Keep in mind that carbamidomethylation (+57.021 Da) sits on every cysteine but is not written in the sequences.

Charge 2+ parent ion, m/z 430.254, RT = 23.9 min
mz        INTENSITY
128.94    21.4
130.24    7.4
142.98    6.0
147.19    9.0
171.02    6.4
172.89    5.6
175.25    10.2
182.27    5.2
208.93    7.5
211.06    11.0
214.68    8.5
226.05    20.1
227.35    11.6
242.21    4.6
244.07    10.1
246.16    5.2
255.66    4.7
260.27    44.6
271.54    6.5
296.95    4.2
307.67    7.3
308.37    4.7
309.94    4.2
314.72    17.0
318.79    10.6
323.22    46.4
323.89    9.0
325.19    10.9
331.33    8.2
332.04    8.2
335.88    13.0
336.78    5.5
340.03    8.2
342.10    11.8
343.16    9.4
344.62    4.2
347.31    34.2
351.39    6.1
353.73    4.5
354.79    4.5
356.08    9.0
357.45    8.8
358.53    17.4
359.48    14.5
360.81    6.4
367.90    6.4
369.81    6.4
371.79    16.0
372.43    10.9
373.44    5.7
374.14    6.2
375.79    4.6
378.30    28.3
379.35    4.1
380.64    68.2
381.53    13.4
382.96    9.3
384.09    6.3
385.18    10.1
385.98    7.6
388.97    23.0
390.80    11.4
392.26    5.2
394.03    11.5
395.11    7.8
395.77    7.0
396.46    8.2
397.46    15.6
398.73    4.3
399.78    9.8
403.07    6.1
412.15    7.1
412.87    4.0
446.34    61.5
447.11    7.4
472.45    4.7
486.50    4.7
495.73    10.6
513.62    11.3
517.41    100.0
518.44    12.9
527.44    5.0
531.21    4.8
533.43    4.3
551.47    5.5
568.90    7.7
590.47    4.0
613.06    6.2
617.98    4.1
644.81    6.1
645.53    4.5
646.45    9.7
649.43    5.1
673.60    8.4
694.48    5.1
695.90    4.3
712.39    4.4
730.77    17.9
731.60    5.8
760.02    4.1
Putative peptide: VDKAVTAR (confident, 99%)
Chemical formula: C36H66N12O12
Calculated monoisotopic mass: 858.4923 Da
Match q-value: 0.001
Precursor neutral mass: 858.493 Da
Residues whose order the peaks leave open: none
Peak assignments: {"y(5)": 517.41, "y(7)²⁺": 380.64, "y(4)": 446.34, "y(6)²⁺": 323.22, "y(3)": 347.31, "y(5)+i": 518.44, "b(3)-H2O": 325.19, "y(1)": 175.25, "y(2)": 246.16, "y(6)": 645.53}

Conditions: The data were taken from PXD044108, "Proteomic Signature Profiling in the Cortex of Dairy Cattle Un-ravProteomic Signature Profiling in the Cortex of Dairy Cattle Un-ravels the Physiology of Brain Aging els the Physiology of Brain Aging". Taxon: Bos taurus. Recorded for this sample: material: brain cortex; health: healthy; treatment: aged (16-24 years). Enzymatic digestion was performed using trypsin. Acquisition: CID on LTQ Orbitrap. Fragments were measured at unit resolution, so match them within 0.5 m/z.